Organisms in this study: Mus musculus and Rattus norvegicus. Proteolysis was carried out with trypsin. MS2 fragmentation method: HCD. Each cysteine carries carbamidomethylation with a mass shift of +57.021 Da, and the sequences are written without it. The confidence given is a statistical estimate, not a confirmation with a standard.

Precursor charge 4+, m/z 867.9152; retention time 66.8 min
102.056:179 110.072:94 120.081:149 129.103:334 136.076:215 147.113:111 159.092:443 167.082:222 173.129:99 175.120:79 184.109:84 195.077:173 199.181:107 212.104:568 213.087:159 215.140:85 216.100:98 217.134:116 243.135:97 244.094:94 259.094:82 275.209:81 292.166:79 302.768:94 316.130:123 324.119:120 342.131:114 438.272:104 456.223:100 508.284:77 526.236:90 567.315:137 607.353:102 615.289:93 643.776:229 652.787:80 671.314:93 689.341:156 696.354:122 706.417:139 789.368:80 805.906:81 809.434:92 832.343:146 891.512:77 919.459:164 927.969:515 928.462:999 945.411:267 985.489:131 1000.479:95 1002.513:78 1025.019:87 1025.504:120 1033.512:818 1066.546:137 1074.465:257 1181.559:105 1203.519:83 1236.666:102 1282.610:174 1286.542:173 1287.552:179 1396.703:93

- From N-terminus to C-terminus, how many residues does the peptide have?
  30 residues in total.

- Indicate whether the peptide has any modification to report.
  No, none.

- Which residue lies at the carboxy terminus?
  That is lysine (K).

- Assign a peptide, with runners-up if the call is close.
  GDADTKDELEETVPNPFSQLTDQELEEYKK (confident, 99%)

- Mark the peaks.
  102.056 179 immonium E
110.072 94 ?
120.081 149 immonium F
129.103 334 y1-H2O
136.076 215 immonium Y
147.113 111 y1
159.092 443 ?
167.082 222 ?
173.129 99 ?
175.120 79 ?
184.109 84 int. PN-CO
195.077 173 ?
199.181 107 ?
212.104 568 int. PN
213.087 159 ?
215.140 85 int. LT
216.100 98 a3
217.134 116 ?
243.135 97 int. EL
244.094 94 b3
259.094 82 int. EE
275.209 81 y2
292.166 79 int. YK
302.768 94 ?
316.130 123 ?
324.119 120 ?
342.131 114 ?
438.272 104 y3
456.223 100 int. PNPF
508.284 77 ?
526.236 90 ?
567.315 137 y4
607.353 102 ?
615.289 93 ?
643.776 229 b12-H2O²⁺
652.787 80 b12²⁺
671.314 93 int. PNPFSQ
689.341 156 y17³⁺
696.354 122 y5
706.417 139 ?
789.368 80 ?
805.906 81 y13²⁺
809.434 92 y6
832.343 146 b8
891.512 77 ?
919.459 164 y15-NH3²⁺
927.969 515 y15²⁺
928.462 999 ?
945.411 267 b9
985.489 131 ?
1000.479 95 ?
1002.513 78 ?
1025.019 87 ?
1025.504 120 ?
1033.512 818 y17²⁺
1066.546 137 y8
1074.465 257 b10
1181.559 105 y9
1203.519 83 b11
1236.666 102 ?
1282.610 174 y10
1286.542 173 b12-H2O
1287.552 179 b12-H2O M+1
1396.703 93 ?

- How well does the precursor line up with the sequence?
  Since the calculated m/z is 867.9099, the error works out to +6.1 ppm.

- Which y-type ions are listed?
  y1, y2, y3, y4, y5, y6, y8, y9, y10, y13, y15 and y17.